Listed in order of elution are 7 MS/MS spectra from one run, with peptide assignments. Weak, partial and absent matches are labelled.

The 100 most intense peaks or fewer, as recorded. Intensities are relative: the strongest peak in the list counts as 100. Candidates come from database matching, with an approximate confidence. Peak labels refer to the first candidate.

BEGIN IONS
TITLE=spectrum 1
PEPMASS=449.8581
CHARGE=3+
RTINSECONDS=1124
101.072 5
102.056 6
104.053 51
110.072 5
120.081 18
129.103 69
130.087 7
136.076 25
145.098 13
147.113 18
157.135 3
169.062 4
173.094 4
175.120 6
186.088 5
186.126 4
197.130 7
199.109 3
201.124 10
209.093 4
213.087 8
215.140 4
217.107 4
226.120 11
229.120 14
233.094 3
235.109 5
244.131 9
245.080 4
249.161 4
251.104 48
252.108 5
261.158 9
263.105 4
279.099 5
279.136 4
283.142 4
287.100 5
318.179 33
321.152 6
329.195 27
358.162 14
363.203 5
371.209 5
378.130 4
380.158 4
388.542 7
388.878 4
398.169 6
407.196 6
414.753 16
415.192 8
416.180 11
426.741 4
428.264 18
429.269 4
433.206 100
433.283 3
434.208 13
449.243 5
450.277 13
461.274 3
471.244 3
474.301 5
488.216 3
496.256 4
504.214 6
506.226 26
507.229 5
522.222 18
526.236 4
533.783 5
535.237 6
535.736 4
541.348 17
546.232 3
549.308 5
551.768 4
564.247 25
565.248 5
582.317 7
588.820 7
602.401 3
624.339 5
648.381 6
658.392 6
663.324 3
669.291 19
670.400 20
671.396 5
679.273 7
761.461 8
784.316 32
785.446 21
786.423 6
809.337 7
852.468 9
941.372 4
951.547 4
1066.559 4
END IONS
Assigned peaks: imm M at 104.053, imm F at 120.081, y1-H2O at 129.103, y1-NH3 at 130.087, imm Y at 136.076, y1 at 147.113, y4^2 at 217.107, int DF-CO at 235.109, y2-NH3 at 244.131, a2 at 251.104, a2 M+1 at 252.108, y2 at 261.158, int DF at 263.105, b2 at 279.099, int N(+0.98)GN at 287.100, y3 at 318.179, int DFD at 378.130, b3 at 407.196, y4-H2O at 415.192, y4-NH3 at 416.180, y4 at 433.206, y4 M+1 at 434.208, b4-H2O at 504.214, int KDFD at 506.226, int KDFD M+1 at 507.229, b4 at 522.222, y9-H2O^2 at 526.236, y9^2 at 535.237, y9^2 M+1 at 535.736, y5 at 564.247, y5 M+1 at 565.248, b5 at 669.291, y6 at 679.273, b6 at 784.316, y8 at 941.372
Matches:
- DYKDFDMN(+0.98)GNK, probability 0.99
Error: +5.6 ppm
Bonds covered: 9 of 10
Taxon: Nitratidesulfovibrio vulgaris
Precursor neutral mass: 1346.552 Da

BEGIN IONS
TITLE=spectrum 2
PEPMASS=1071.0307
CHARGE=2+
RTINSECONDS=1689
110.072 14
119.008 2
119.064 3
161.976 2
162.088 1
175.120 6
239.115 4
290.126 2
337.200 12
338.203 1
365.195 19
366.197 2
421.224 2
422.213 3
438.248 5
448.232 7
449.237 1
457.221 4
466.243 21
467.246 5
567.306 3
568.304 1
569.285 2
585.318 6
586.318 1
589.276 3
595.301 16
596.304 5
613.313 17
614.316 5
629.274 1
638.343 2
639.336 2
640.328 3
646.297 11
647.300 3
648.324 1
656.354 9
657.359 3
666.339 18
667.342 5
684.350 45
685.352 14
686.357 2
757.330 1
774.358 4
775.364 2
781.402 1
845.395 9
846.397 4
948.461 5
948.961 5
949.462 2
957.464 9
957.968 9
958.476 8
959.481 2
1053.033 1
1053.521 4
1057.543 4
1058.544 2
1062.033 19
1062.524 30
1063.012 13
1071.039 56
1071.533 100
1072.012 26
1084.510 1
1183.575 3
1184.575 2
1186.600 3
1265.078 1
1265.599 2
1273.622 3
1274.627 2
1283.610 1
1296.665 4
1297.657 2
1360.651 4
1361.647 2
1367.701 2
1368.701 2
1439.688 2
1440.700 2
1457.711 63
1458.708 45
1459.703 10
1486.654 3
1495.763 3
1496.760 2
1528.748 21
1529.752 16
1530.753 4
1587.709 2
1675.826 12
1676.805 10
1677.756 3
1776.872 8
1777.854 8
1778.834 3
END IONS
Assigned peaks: imm H at 110.072, y1 at 175.120, int HT at 239.115, a4 at 337.200, a4 M+1 at 338.203, b4 at 365.195, b4 M+1 at 366.197, a5 at 438.248, b5-H2O at 448.232, b5-H2O M+1 at 449.237, int HTFA at 457.221, b5 at 466.243, b5 M+1 at 467.246, a6 at 585.318, a6 M+1 at 586.318, y4 at 589.276, b6-H2O at 595.301, b6-H2O M+1 at 596.304, b6 at 613.313, b6 M+1 at 614.316, y5-NH3 at 629.274, y5 at 646.297, y5 M+1 at 647.300, a7 at 656.354, a7 M+1 at 657.359, b7-H2O at 666.339, b7-H2O M+1 at 667.342, b7 at 684.350, b7 M+1 at 685.352, b7 M+2 at 686.357, y6-NH3 at 757.330, y6 at 774.358, y6 M+1 at 775.364, b8 at 781.402, y7 at 845.395, y7 M+1 at 846.397, y17-H2O^2 at 948.461, y17-H2O^2 M+1 at 948.961, y17-H2O^2 M+2 at 949.462, y17^2 at 957.464, y17^2 M+1 at 957.968, y17^2 M+2 at 958.476, y9 at 1057.543, y9 M+1 at 1058.544, precursor-H2O^2 at 1062.033, precursor-NH3^2 at 1062.524, b11 at 1084.510, b12 at 1183.575, b12 M+1 at 1184.575, y10 at 1186.600, y11 at 1273.622, y11 M+1 at 1274.627, b13 at 1296.665, y12 at 1360.651, y12 M+1 at 1361.647, b14 at 1367.701, b14 M+1 at 1368.701, y13-H2O at 1439.688, y13-H2O M+1 at 1440.700, y13 at 1457.711, y13 M+1 at 1458.708, y13 M+2 at 1459.703, b15 at 1495.763, b15 M+1 at 1496.760, y14 at 1528.748, y14 M+1 at 1529.752, y14 M+2 at 1530.753, y15 at 1675.826, y16 at 1776.872
Matches:
- GGLHTFAPSSEVIAQGPW(+15.99)DR, probability 0.65
- GGLHTFAPSSEVIAQGP(+15.99)WDR, probability 0.10
Precursor neutral mass: 2140.047 Da

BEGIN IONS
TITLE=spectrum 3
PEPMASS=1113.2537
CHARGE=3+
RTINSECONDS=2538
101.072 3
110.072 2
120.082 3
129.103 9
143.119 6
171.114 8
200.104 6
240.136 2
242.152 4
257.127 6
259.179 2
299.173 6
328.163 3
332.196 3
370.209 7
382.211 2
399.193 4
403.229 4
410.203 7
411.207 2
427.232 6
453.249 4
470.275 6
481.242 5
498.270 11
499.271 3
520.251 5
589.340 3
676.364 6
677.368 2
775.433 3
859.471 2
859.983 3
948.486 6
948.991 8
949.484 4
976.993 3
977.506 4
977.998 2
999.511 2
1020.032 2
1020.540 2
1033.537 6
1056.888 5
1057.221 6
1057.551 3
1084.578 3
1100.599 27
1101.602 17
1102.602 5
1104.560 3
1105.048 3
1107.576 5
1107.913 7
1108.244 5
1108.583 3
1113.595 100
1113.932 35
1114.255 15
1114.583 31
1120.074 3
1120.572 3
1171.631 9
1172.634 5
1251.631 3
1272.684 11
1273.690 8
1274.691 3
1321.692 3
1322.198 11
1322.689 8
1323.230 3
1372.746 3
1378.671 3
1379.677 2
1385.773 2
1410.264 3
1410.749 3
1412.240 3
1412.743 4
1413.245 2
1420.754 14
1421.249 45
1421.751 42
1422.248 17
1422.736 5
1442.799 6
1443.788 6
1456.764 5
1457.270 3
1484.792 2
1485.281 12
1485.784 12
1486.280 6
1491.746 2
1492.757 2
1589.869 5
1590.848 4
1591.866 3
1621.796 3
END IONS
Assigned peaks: imm Q at 101.072, imm F at 120.082, y1-H2O at 129.103, a2 at 143.119, b2 at 171.114, int AQ at 200.104, b3 at 242.152, int AQG at 257.127, int VAQ at 299.173, int AQGA at 328.163, y3 at 332.196, b4 at 370.209, y4 at 403.229, b5-NH3 at 410.203, b5-NH3 M+1 at 411.207, b5 at 427.232, a6 at 470.275, b6-NH3 at 481.242, b6 at 498.270, b6 M+1 at 499.271, y6 at 589.340, y7 at 676.364, y7 M+1 at 677.368, y8 at 775.433, y17^2 at 859.471, b18^2 at 948.486, b18^2 M+1 at 948.991, b18^2 M+2 at 949.484, b19^2 at 976.993, b20^2 at 1033.537, y11 at 1100.599, y11 M+1 at 1101.602, y11 M+2 at 1102.602, precursor-NH3^3 at 1107.576, precursor-NH3^3 M+1 at 1107.913, precursor-NH3^3 M+2 at 1108.244, precursor-NH3^3 M+3 at 1108.583, y12 at 1171.631, y12 M+1 at 1172.634, y13 at 1272.684, y13 M+1 at 1273.690, y13 M+2 at 1274.691, y25^2 at 1321.692, b14 at 1378.671, b14 M+1 at 1379.677, y14 at 1385.773, y27-NH3^2 at 1412.240, y27-NH3^2 M+1 at 1412.743, y27-NH3^2 M+2 at 1413.245, y27^2 at 1420.754, y27^2 M+1 at 1421.249, y27^2 M+2 at 1421.751, y27^2 M+3 at 1422.248, y15 at 1442.799, y29^2 at 1484.792, b15 at 1491.746, b15 M+1 at 1492.757, y16 at 1589.869
Matches:
- AVAQGAPTPESTFVLEKFGLTAPEVVSSVAGQK with a sodium ion in place of a proton (+21.982 Da) (unlocalised), probability 0.90
Taxon: Nitratidesulfovibrio vulgaris
Precursor neutral mass: 3336.739 Da

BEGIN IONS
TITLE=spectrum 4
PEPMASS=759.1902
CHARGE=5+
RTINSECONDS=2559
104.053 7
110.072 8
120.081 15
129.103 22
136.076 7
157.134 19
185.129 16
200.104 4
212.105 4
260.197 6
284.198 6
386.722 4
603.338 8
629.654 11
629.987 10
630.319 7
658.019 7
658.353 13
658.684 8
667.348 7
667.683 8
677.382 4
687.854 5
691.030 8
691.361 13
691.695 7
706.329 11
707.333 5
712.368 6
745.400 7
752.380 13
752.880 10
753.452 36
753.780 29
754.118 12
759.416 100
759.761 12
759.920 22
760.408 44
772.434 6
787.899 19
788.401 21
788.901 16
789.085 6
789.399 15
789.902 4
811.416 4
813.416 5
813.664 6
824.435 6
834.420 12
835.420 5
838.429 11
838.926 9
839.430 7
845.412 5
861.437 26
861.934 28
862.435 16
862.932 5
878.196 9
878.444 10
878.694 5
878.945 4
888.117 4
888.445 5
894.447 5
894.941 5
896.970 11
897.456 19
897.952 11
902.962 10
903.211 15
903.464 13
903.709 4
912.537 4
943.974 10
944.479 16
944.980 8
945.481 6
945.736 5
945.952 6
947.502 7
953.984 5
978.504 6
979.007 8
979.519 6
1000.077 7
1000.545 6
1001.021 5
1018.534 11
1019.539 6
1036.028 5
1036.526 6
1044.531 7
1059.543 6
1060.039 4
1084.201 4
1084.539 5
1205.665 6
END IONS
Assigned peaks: imm M at 104.053, imm F at 120.081, a2 at 157.134, b2 at 185.129, b3 at 284.198, y12^2 at 687.854, y6 at 706.329, y6 M+1 at 707.333, y13^2 at 752.380, y13^2 M+1 at 752.880, y14^2 at 787.899, y14^2 M+1 at 788.401, y14^2 M+2 at 788.901, y14^2 M+3 at 789.399, y7 at 834.420, y7 M+1 at 835.420, b15^2 at 838.429, b15^2 M+1 at 838.926, b15^2 M+2 at 839.430, y15^2 at 861.437, y15^2 M+1 at 861.934, y15^2 M+2 at 862.435, y15^2 M+3 at 862.932, b16-NH3^2 at 878.444, b16-NH3^2 M+1 at 878.945, b17^2 at 943.974, y17-H2O^2 at 944.479, y17-H2O^2 M+1 at 944.980, y17-H2O^2 M+2 at 945.481, y8 at 947.502, y9 at 1018.534, y9 M+1 at 1019.539, b19^2 at 1036.028, b19^2 M+1 at 1036.526
Matches:
- ALVMKPIETQLDAQVPNLAFAEENIAIKDDLMGR and a calcium ion in place of two protons (+37.947 Da), position not fixed by the fragments, probability 0.40
Precursor neutral mass: 3790.915 Da

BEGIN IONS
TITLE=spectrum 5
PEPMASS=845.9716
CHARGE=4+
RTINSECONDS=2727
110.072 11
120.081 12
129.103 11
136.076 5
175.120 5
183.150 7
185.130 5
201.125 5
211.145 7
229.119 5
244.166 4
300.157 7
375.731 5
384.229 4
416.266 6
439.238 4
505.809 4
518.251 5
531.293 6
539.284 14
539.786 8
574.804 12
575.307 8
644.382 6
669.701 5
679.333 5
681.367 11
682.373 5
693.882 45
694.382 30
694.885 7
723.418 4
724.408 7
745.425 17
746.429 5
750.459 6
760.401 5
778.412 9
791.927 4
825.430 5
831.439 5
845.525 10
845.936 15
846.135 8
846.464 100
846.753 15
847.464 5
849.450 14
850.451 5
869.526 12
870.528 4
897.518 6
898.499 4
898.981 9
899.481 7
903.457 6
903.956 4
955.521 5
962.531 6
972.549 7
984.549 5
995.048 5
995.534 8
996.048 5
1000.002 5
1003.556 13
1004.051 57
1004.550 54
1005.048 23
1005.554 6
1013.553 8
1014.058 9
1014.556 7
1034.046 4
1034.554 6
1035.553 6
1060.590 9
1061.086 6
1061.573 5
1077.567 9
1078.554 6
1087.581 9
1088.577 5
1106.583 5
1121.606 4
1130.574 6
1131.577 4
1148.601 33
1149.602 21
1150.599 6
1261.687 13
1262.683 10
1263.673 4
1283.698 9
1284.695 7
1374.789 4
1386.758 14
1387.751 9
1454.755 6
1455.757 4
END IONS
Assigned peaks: imm H at 110.072, y1 at 175.120, int LP-CO at 183.150, int AL at 185.130, int VE-CO at 201.125, int LP at 211.145, int VE at 229.119, b3 at 300.157, y3 at 416.266, y4 at 531.293, b10^2 at 539.284, b10^2 M+1 at 539.786, b11^2 at 574.804, b11^2 M+1 at 575.307, y5 at 644.382, y18^3 at 669.701, b6 at 679.333, y6 at 745.425, y6 M+1 at 746.429, b7-H2O at 760.401, b7 at 778.412, y14^2 at 791.927, b8-H2O at 831.439, b8 at 849.450, b8 M+1 at 850.451, y16^2 at 898.981, y16^2 M+1 at 899.481, y17^2 at 955.521, b9 at 962.531, y8 at 972.549, y18-H2O^2 at 995.048, y18-NH3^2 at 995.534, y18^2 at 1004.051, y18^2 M+1 at 1004.550, y18^2 M+2 at 1005.048, y18^2 M+3 at 1005.554, y19^2 at 1060.590, y19^2 M+1 at 1061.086, b10 at 1077.567, y9 at 1087.581, y9 M+1 at 1088.577, b11-H2O at 1130.574, b11-H2O M+1 at 1131.577, b11 at 1148.601, b11 M+1 at 1149.602, b11 M+2 at 1150.599, b12 at 1261.687, b12 M+1 at 1262.683, y11 at 1283.698, y11 M+1 at 1284.695, b13 at 1374.789, y13 at 1454.755, y13 M+1 at 1455.757
Matches:
- EAVEHIVALDAILPIVN(+0.98)KGNPVDNLTIDQLR, probability 0.85
- EAVEHIVALDAILPIVNKGN(+0.98)PVDNLTIDQLR, probability 0.10
Error: +6.6 ppm
Bonds covered: 21 of 30
Taxon: Nitratidesulfovibrio vulgaris
Precursor neutral mass: 3379.857 Da

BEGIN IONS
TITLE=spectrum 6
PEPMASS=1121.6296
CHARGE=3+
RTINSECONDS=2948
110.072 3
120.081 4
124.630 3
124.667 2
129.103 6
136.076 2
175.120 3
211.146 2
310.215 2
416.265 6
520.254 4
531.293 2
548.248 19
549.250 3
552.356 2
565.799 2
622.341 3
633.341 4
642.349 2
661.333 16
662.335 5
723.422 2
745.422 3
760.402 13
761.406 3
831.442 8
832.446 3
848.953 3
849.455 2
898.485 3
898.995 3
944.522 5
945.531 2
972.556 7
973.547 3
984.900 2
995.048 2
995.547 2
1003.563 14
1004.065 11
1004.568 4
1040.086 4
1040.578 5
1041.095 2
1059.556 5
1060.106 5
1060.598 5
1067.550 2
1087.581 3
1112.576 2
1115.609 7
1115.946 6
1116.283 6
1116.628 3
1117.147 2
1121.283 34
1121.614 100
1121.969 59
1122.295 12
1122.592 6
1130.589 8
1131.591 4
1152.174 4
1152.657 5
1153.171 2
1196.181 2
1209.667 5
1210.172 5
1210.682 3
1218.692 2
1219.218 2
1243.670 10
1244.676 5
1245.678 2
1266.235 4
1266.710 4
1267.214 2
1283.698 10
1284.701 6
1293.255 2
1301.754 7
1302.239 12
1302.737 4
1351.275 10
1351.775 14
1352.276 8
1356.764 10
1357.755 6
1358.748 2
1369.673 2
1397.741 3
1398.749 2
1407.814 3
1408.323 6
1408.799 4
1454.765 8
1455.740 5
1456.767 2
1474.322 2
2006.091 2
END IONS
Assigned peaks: none made
Matches: not identified
Precursor neutral mass: 3361.867 Da

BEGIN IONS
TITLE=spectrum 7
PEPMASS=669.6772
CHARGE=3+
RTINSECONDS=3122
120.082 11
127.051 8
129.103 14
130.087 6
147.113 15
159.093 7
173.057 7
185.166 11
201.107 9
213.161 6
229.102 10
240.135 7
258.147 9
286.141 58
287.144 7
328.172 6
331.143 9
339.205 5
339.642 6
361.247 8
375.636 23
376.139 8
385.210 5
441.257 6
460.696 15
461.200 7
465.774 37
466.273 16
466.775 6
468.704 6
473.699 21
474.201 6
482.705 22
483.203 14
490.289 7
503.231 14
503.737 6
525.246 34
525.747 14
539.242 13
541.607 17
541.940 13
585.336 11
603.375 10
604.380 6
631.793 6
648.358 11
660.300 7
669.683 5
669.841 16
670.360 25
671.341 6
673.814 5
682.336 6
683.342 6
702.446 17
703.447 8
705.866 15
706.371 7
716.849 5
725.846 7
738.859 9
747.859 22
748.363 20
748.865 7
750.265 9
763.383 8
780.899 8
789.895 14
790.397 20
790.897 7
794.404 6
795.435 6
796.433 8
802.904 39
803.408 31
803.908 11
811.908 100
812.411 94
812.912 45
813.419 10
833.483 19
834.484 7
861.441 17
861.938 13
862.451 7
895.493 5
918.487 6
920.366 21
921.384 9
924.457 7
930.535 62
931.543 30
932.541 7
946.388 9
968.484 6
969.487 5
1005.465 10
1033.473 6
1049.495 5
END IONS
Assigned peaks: y1-H2O at 129.103, y1-NH3 at 130.087, y1 at 147.113, b2 at 173.057, int LV-CO at 185.166, int PM-CO at 201.107, int LV at 213.161, int PM at 229.102, a3 at 258.147, b3 at 286.141, b3 M+1 at 287.144, int PMV at 328.172, y3 at 361.247, b4 at 385.210, int IPMV at 441.257, y8^2 at 465.774, y8^2 M+1 at 466.273, y8^2 M+2 at 466.775, y4 at 490.289, y5 at 603.375, y5 M+1 at 604.380, int PMVLET at 671.341, y6 at 702.446, y6 M+1 at 703.447, y12^2 at 705.866, y12^2 M+1 at 706.371, b7 at 750.265, y13^2 at 763.383, y14-H2O^2 at 802.904, y14-H2O^2 M+1 at 803.408, y14-H2O^2 M+2 at 803.908, y14^2 at 811.908, y14^2 M+1 at 812.411, y14^2 M+2 at 812.912, y14^2 M+3 at 813.419, y7 at 833.483, y7 M+1 at 834.484, y15^2 at 861.441, y15^2 M+1 at 861.938, y8 at 930.535, y8 M+1 at 931.543, y8 M+2 at 932.541, b9-H2O at 946.388
Matches:
- GDLVPDDITIPMVLETLK with a calcium ion in place of two protons (+37.947 Da) (unlocalised), probability 0.90
Taxon: Nitratidesulfovibrio vulgaris
Precursor neutral mass: 2006.010 Da

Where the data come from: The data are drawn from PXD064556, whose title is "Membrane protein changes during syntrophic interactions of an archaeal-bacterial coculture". Organisms in this study: Nitratidesulfovibrio vulgaris str. Hildenborough and Methanococcus maripaludis S2. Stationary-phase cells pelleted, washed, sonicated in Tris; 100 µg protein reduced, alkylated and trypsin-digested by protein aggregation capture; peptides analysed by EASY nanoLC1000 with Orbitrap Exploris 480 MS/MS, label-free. Recorded for this sample: material: whole cells; medium: CCMA medium, anaerobic, 37 °C; time: stationary phase. Proteolysis: trypsin. MS2 spectra: HCD, acquired on Orbitrap Exploris 480.